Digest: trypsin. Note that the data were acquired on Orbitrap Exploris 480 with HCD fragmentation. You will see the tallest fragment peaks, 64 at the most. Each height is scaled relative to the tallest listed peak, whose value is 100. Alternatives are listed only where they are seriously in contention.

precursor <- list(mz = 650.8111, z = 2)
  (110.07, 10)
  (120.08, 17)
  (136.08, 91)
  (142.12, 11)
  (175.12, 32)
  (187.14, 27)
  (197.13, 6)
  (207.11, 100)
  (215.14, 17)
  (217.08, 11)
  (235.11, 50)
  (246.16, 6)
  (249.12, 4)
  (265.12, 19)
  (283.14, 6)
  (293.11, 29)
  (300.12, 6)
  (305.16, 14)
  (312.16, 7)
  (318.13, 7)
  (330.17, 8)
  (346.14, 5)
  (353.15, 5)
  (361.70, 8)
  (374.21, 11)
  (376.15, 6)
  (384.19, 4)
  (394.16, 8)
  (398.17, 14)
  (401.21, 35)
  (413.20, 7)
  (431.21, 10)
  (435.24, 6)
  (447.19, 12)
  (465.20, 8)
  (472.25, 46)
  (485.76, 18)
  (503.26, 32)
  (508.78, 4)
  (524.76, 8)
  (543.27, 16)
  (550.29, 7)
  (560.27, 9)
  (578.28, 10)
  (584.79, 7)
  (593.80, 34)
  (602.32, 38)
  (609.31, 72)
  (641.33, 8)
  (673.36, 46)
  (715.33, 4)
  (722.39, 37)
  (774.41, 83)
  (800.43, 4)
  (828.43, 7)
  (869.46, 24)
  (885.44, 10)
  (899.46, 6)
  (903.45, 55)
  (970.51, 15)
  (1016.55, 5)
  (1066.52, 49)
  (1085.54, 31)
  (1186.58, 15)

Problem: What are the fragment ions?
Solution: 175.12 y1 | 246.16 y2 | 374.21 y3 | 503.26 y4 | 602.32 y5 | 673.36 y6 | 774.41 y7 | 903.45 y8 | 1066.52 y9 | 235.11 b2 | 398.17 b3 | 885.44 y8-H2O | 524.76 y9-H2O++ | 207.11 a2 | 265.12 int. YE-CO | 293.11 int. YE | 376.15 int. YET-H2O | 394.16 int. YET | 465.20 int. YETA | 120.08 immonium F | 136.08 immonium Y

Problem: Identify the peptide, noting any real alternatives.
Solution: SFYETAVEQAR, very high, 99%